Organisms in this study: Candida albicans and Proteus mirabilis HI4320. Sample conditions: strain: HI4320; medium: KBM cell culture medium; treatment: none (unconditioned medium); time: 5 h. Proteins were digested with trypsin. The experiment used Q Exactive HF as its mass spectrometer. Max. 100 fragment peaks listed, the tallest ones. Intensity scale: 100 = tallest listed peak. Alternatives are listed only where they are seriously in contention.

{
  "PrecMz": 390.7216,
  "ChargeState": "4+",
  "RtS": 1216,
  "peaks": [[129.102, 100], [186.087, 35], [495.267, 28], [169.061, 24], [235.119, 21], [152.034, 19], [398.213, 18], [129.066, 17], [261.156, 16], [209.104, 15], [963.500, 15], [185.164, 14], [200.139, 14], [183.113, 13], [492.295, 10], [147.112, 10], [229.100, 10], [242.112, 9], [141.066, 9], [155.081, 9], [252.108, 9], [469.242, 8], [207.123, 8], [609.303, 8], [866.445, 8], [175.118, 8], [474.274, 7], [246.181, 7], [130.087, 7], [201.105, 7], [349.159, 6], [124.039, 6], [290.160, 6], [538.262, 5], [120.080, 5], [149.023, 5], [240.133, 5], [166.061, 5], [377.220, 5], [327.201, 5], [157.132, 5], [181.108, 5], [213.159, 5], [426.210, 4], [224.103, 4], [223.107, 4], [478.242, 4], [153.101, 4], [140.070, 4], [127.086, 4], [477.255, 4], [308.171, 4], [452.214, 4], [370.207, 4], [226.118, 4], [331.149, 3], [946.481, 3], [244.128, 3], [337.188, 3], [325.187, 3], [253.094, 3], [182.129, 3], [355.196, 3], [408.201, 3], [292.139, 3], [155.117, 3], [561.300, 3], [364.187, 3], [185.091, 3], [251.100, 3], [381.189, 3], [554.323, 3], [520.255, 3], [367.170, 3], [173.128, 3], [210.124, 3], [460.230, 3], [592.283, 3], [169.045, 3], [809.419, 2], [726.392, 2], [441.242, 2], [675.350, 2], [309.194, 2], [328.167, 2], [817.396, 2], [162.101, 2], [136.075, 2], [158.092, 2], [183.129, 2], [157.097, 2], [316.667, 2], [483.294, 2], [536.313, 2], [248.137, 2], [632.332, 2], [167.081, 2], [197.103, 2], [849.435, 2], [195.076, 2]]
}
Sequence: GQVLAKPGSINPHNK
ID confidence: 99%
Also possible: nothing close
PTMs: none | Mass error: -0.4 ppm | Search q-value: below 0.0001 | Protein: Elongation factor Tu (tufB, B4F1I0) | Protein positions: 290-304 | Species: Proteus mirabilis | Measured neutral mass: 1558.857 Da | Order not fixed by the main ion series: G1-Q2, V3-K6, S9-I10
Assignments: 147.112 (y1+ +K) | 261.156 (y2+ +N) | 398.213 (y3+ +H) | 495.267 (y4+ +P) | 248.137 (y4++) | 609.303 (y5+ +N) | 809.419 (y7+ +SI) | 866.445 (y8+ +G) | 963.500 (y9+ +P) | 186.087 (b2+ +GQ) | 129.102 (y1-H2O+) | 130.087 (y1-NH3+) | 244.128 (y2-NH3+) | 381.189 (y3-NH3+) | 477.255 (y4-H2O+) | 478.242 (y4-NH3+) | 592.283 (y5-NH3+) | 946.481 (y9-NH3+) | 169.061 (b2-NH3+) | 158.092 (a2+) | 224.103 (internal-PGS-H2O) | 242.112 (internal-PGS) | 325.187 (internal-INP) | 349.159 (internal-NPH) | 355.196 (internal-PGSI) | 370.207 (internal-KPGS) | 469.242 (internal-PGSIN)
Apparently also in the isolation window: HAVTEASPMVK (3+, m/z 390.54): 209.104 (b2+) | 246.181 (y2+) | 308.171 (b3+) | 377.220 (y3+) | 474.274 (y4+) | 538.262 (b5+)